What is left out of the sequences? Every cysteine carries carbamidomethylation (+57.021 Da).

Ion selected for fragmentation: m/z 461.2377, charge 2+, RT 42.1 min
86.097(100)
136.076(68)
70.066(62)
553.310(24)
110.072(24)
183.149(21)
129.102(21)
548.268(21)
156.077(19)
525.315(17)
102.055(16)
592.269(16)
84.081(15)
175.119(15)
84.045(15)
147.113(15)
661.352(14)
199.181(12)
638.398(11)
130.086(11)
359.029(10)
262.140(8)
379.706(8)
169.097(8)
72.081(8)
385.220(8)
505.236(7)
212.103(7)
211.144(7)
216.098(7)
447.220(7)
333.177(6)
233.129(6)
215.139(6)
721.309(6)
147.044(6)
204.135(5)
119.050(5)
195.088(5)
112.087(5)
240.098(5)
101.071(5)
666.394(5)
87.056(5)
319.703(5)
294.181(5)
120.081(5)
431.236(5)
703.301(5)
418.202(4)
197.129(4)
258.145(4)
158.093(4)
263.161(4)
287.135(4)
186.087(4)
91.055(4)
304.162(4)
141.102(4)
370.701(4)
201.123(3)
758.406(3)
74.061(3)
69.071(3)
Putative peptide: YPLTNADK
Conf.: almost certain, 99%
PTMs: none
Chemical formula: C41H64N10O14
Error: +0.5 ppm
Intensity explained: 58%
Cleavages seen: 7 of 7
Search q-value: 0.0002
Fragment ions:
  147.113 y1
  262.140 y2
  333.177 y3
  447.220 y4
  548.268 y5
  661.352 y6
  758.406 y7
  379.706 y7^2
  129.102 y1-H2O
  130.086 y1-NH3
  370.701 y7-H2O^2
  233.129 a2
  158.093 int(NA-CO)
  183.149 int(PL-CO)
  186.087 int(NA)
  197.129 int(LT-H2O)
  211.144 int(PL)
  215.139 int(LT)
  216.098 int(TN)
  287.135 int(TNA)
  70.066 imm(P)
  74.061 imm(T)
  84.081 imm(K-NH3)
  86.097 imm(L/I)
  87.056 imm(N)
  136.076 imm(Y)

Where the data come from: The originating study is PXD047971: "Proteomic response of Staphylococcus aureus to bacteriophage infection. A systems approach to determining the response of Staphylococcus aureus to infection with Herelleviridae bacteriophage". The sample was taken from Staphylococcus aureus. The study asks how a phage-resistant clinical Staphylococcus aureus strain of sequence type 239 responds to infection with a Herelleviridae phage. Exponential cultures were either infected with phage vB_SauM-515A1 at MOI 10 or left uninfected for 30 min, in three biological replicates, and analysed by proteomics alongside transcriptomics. Sample conditions: strain: SA191REV (sequence type 239); material: cells; medium: LB. Protease: trypsin. Acquisition instrument: Q Exactive HF.